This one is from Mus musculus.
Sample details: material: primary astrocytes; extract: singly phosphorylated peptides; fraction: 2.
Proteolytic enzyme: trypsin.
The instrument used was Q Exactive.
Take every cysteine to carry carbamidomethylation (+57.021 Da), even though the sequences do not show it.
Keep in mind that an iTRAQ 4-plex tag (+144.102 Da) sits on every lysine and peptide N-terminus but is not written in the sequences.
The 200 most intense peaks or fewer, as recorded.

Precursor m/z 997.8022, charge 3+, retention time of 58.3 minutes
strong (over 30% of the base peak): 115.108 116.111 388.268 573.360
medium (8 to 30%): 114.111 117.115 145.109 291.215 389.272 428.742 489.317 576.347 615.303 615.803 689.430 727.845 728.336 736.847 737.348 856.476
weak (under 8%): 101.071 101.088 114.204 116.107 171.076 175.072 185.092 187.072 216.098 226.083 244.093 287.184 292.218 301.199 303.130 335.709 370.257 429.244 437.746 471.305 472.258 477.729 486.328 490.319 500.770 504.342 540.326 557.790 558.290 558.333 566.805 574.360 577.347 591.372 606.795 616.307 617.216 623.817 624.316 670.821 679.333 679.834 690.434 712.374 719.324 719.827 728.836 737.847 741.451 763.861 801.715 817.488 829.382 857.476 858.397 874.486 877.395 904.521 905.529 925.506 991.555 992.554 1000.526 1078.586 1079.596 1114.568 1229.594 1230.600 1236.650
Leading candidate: SKS[Phospho]PADSGNDQDANGTSSSQLSTPK, probability 0.70; alternatively S[Phospho]KSPADSGNDQDANGTSSSQLSTPK, probability 0.30
Positional isomers that this scan does not fully resolve.
Species: Mus musculus
Annotation (first sequence):
388.268 y2
116.111 reporter
115.108 reporter
573.360 b3-H3PO4
114.111 reporter
117.115 reporter
856.476 b6-H3PO4
615.303 b10-H3PO4²⁺
736.847 b12-H3PO4²⁺
576.347 y4
291.215 y1
428.742 b6-H3PO4²⁺
389.272 y2+i
737.348 b12-H3PO4²⁺+i
489.317 y3
145.109 intact tag
689.430 y5
615.803 b10-H3PO4²⁺+i
679.333 b11-H3PO4²⁺
857.476 b6-H3PO4+i
1229.594 b10-H3PO4
737.847 b12-H3PO4²⁺+2i
679.834 b11-H3PO4²⁺+i
429.244 b6-H3PO4²⁺+i
574.360 b3-H3PO4+i
557.790 b9-H3PO4²⁺
741.451 b5-H3PO4
500.770 b8-H3PO4²⁺
1236.650 y11
904.521 y7
690.434 y5+i
477.729 b6²⁺
558.290 b9-H3PO4²⁺+i
244.093 internal-DQ
101.071 Imm-Q
472.258 b7-H3PO4²⁺
471.305 y3-H2O
1000.526 b8-H3PO4
1230.600 b10-H3PO4+i
817.488 y6
1114.568 b9-H3PO4
1078.586 y9
577.347 y4+i
287.184 b3-H3PO4²⁺
504.342 b2
1079.596 y9+i
991.555 y8
558.333 y4-H2O
216.098 internal-SQ
370.257 y2-H2O
490.319 y3+i
175.072 internal-SS
187.072 internal-AD
829.382 b14-H3PO4²⁺
905.529 y7+i
292.218 y1+i
116.107 reporter
303.130 internal-SSQ
616.307 b10-H3PO4²⁺+2i
486.328 b2-H2O
335.709 b4-H3PO4²⁺